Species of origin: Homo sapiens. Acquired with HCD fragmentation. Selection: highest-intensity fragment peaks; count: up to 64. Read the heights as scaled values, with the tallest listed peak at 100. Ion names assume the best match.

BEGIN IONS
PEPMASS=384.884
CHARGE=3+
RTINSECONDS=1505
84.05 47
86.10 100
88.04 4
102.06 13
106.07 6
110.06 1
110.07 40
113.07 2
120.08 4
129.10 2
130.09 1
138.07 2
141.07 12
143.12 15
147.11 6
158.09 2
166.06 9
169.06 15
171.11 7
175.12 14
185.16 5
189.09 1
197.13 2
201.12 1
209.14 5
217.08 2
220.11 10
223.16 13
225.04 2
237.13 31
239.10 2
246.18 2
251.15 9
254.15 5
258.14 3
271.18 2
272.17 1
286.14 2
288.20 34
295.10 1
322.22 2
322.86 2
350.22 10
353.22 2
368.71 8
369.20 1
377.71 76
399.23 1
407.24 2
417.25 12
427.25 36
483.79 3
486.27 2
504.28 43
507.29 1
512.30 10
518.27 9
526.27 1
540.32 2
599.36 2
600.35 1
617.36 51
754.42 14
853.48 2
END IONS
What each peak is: immonium E-H2O at 84.05 | immonium L/I at 86.10 | a1 at 102.06 | immonium H at 110.07 | int(GL-CO) at 143.12 | y1-NH3 at 158.09 | b2-H2O at 169.06 | int(GL) at 171.11 | y1 at 175.12 | int(SE-CO) at 189.09 | int(IS) at 201.12 | int(VH-CO) at 209.14 | int(SE) at 217.08 | int(HI-CO) at 223.16 | int(VH) at 237.13 | int(HI) at 251.15 | y2-NH3 at 271.18 | y2 at 288.20 | y8+++ at 322.86 | int(LVH) at 350.22 | y6-H2O++ at 368.71 | y6-NH3++ at 369.20 | y6++ at 377.71 | y3-H2O at 399.23 | int(GLVH) at 407.24 | y3 at 417.25 | y7++ at 427.25 | y8++ at 483.79 | y4-H2O at 486.27 | y4 at 504.28 | y9++ at 512.30 | b5-H2O at 518.27 | y5 at 617.36 | y6 at 754.42
Best match: EGLVHISELR - 99%
Modifications: none
Formula: C50H85N15O16
Theoretical neutral mass: 1151.6299 Da
Share of listed intensity explained: 87%
Backbone bonds with an ion: 9 of 9
Protein match: ATP-dependent RNA helicase DHX8 (DHX8, Q14562)
Protein's organism: Homo sapiens
Precursor neutral mass: 1151.630 Da